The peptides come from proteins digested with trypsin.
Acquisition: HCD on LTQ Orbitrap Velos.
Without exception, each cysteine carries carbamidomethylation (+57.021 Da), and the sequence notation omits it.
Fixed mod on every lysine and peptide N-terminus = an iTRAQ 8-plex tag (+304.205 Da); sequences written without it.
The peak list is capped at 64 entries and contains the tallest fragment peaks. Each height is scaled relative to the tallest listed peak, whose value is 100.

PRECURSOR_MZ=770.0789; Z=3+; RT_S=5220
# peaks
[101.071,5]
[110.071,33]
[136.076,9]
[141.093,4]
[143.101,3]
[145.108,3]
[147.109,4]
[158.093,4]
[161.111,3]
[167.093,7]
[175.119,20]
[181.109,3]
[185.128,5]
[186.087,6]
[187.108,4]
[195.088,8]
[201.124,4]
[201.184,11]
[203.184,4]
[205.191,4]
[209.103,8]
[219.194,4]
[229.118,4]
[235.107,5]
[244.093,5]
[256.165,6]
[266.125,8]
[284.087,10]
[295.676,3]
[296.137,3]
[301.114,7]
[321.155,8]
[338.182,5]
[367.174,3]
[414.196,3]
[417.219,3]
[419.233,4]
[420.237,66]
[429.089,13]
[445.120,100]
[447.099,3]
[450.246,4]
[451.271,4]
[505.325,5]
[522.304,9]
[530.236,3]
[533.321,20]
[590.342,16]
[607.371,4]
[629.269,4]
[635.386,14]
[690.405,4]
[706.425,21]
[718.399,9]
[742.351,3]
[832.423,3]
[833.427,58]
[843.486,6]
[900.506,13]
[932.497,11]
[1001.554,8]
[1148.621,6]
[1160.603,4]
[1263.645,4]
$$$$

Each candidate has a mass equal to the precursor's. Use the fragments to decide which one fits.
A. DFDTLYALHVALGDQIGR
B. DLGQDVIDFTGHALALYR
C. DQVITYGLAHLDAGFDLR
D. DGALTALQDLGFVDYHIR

Choice B (DLGQDVIDFTGHALALYR).

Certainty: near certain, 99%
Peak annotations:
175.12: y1
338.18: y2
451.27: y3
522.30: y4
635.39: y5
706.43: y6
843.49: y7
900.51: y8
1001.55: y9
1148.62: y10
1263.65: y11
420.24: b1
533.32: b2
590.34: b3
718.40: b4
833.43: b5
932.50: b6
1160.60: b8
158.09: y1-NH3
321.16: y2-NH3
505.33: a2
690.41: a4
167.09: internal GH-CO
181.11: internal HA-CO
185.13: internal AL
186.09: internal GQ
195.09: internal GH
201.12: internal ID-CO
209.10: internal HA
229.12: internal ID
244.09: internal QD
256.17: internal ALA
266.13: internal GHA
296.14: internal TGH
301.11: internal GQD
367.17: internal TGHA
414.20: internal LGQD
101.07: imm(Q)
110.07: imm(H)
136.08: imm(Y)